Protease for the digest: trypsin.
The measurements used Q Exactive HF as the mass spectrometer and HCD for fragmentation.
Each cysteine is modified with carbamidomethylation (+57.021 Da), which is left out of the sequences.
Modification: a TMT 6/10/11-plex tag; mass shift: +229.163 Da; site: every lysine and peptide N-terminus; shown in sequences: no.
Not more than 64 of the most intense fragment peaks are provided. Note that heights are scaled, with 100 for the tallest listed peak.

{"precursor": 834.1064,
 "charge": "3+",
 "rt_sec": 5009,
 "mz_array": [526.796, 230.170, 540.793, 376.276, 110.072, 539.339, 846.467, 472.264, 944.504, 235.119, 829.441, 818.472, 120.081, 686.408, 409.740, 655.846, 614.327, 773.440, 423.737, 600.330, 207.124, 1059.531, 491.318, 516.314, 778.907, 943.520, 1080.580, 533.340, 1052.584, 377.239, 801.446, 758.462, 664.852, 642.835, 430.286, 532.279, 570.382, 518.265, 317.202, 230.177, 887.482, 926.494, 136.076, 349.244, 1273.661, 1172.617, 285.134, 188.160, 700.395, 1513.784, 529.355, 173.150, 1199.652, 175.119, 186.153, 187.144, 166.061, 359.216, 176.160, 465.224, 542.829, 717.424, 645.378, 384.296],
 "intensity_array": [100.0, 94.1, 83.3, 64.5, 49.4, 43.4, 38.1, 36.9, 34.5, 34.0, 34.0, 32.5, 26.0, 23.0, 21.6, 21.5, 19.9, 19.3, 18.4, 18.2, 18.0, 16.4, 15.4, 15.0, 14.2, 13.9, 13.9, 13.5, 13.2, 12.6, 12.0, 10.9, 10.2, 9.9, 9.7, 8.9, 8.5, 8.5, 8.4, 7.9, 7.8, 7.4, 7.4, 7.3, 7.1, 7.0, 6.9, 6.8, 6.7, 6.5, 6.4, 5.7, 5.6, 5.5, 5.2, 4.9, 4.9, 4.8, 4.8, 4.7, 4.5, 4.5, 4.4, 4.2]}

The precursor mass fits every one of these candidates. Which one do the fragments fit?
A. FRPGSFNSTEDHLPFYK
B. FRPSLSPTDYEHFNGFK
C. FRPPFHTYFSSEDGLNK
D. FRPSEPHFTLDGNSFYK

Option: D; peptide: FRPSEPHFTLDGNSFYK.

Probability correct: 0.99
Fragment ions:
376.276: y1
539.339: y2
686.408: y3
773.440: y4
887.482: y5
944.504: y6
1059.531: y7
1172.617: y8
1273.661: y9
377.239: b1
533.340: b2
717.424: b4
359.216: b4 2+
846.467: b5
423.737: b5 2+
943.520: b6
472.264: b6 2+
1080.580: b7
540.793: b7 2+
614.327: b8 2+
664.852: b9 2+
778.907: b11 2+
516.314: b2-NH3
700.395: b4-NH3
829.441: b5-NH3
926.494: b6-NH3
532.279: b7-NH3 2+
655.846: b9-H2O 2+
349.244: a1
818.472: a5
1052.584: a7
207.124: PH-CO internal
235.119: PH internal
285.134: HF internal
110.072: immonium H
120.081: immonium F
136.076: immonium Y
230.170: intact tag